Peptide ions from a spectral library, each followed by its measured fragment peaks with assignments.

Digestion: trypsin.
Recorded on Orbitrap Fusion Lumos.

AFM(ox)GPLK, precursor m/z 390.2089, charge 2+
108.329|2,
110.071|5,
115.086|2,
116.071|3,
120.081|100 "Imm-F",
127.087|5 "internal-GP-CO",
129.102|39 "y1-H2O",
130.086|17 "y1-NH3",
132.023|2,
136.076|3,
143.117|12,
147.113|21 "y1",
153.768|2,
155.081|11 "internal-GP",
158.092|6,
159.091|3,
162.901|3,
166.062|3,
170.598|2,
171.113|4,
175.119|78,
183.149|10 "internal-PL-CO",
191.118|65 "a2",
199.107|2,
199.180|6,
201.123|6,
203.118|5,
205.063|3 "internal-M(ox)G",
211.144|6 "internal-PL",
214.087|14,
216.134|13,
219.112|10 "b2",
229.154|3,
235.118|6,
238.118|9,
244.166|3,
249.157|6,
260.196|5 "y2",
268.163|5 "internal-GPL",
295.110|3 "internal-FM(ox)",
302.117|9 "internal-M(ox)GP",
302.151|3 "b3-CH4SO",
322.689|5 "y6-CH4SO^2",
323.207|4,
352.131|3 "internal-FM(ox)G",
354.691|6 "y6^2",
357.248|17 "y3",
366.148|3 "b3",
373.221|21,
387.205|9,
405.681|3,
414.270|43 "y4",
415.196|4,
470.282|7,
474.248|9,
497.226|2,
497.308|51 "y5-CH4SO",
561.305|39 "y5",
594.359|3,
608.401|5,
624.550|3,
644.376|19 "y6-CH4SO",
708.368|8 "y6"
Certainty: very strong